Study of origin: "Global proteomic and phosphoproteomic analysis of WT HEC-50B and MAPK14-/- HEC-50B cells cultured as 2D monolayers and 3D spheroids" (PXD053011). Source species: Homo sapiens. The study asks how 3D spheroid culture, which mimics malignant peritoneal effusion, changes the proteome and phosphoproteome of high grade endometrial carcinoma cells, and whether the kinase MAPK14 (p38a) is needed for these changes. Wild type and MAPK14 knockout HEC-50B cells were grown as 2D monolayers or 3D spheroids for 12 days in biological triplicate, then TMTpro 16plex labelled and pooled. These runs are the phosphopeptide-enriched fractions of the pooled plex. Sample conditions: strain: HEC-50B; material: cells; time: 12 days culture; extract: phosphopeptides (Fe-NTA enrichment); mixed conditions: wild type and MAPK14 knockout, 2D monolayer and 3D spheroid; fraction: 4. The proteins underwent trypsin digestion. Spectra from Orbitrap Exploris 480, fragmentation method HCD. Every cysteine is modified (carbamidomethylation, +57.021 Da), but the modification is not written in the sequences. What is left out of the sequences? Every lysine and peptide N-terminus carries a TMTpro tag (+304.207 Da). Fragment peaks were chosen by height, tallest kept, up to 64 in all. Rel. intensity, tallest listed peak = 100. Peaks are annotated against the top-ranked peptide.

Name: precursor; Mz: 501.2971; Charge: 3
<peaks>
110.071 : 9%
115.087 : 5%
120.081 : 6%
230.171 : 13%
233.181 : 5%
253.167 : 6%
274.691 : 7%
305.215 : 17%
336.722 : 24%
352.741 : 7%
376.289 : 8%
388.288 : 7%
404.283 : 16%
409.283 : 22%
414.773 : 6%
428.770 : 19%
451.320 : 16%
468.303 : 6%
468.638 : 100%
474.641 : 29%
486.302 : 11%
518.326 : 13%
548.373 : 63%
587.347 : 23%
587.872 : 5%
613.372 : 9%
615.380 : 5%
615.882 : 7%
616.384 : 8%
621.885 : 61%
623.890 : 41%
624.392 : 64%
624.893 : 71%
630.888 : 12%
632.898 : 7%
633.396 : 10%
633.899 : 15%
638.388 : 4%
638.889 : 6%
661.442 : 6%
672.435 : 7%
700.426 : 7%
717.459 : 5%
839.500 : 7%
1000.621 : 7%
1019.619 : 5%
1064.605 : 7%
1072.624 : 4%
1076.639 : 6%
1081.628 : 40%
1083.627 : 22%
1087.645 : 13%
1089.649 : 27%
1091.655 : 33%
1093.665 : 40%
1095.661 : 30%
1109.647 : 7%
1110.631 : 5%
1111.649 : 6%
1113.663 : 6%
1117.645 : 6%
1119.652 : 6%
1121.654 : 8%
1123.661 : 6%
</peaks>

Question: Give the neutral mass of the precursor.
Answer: Neutral mass: 1500.869 Da; formula: (m/z − 1.00728) × 3.

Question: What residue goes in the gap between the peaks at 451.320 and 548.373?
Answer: Here the gap is 97.053, a match for proline (P) with its residue mass of 97.053.

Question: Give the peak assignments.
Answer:
mz,ion
274.69,y2++
305.22,whole tag
352.74,y3++
376.29,a1
404.28,b1
409.28,y4++
428.77,b5-H3PO4++
451.32,y1
468.64,prec-H3PO4+++
518.33,b2
548.37,y2
587.35,b3-H3PO4
700.43,b4-H3PO4
1000.62,y6-H3PO4

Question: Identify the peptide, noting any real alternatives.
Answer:
1) VNS(ph)LRPK (99%)

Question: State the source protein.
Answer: G-patch domain and KOW motifs-containing protein (GPKOW, Q92917), residues 195 to 201.

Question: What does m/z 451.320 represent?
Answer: The ion y1 accounts for m/z 451.320: the last residue (K), charge 1+.

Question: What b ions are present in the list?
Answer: b1 and b2.

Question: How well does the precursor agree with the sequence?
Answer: The calculated m/z is 501.2964, so the error is +1.3 ppm.